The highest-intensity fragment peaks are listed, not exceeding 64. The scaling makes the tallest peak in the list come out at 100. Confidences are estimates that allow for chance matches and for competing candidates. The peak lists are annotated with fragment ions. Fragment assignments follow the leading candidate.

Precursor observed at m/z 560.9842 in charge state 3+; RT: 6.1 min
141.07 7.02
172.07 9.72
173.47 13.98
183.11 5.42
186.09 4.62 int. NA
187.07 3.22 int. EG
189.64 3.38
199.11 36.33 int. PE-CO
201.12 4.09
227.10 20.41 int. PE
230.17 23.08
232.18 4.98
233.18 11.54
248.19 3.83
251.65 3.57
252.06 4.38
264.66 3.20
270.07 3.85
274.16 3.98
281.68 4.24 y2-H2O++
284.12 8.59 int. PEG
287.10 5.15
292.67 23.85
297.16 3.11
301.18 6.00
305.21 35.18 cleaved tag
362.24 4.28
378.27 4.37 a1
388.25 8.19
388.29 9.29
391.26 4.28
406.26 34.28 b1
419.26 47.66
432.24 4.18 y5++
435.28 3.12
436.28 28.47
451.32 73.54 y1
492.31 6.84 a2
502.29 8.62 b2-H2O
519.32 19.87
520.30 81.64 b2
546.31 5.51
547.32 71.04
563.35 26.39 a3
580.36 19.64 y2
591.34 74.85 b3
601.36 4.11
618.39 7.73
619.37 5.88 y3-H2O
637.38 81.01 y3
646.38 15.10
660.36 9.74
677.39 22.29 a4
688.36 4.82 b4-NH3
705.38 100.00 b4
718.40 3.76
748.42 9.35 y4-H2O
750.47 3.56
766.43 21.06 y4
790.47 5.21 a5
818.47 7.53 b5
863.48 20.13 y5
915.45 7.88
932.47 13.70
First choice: (+304.21)-TNANLPEGEK(+304.21) [confident]
Calculated monoisotopic mass: 1679.9304 Da; Precursor mass error: +0.2 ppm; Intensity explained: 64%; Bond coverage: 9 of 9; From protein: Threonine synthase (THR4, P16120)

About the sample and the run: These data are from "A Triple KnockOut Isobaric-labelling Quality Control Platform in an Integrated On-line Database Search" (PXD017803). Organism(s): Saccharomyces cerevisiae. Yeast digests labelled with TMTpro following the SL-TMT protocol; analysed on Orbitrap Fusion/Fusion Lumos by real-time search SPS-MS3 or high-resolution MS2. The peptides come from proteins digested with trypsin. Note that fragmentation was by HCD.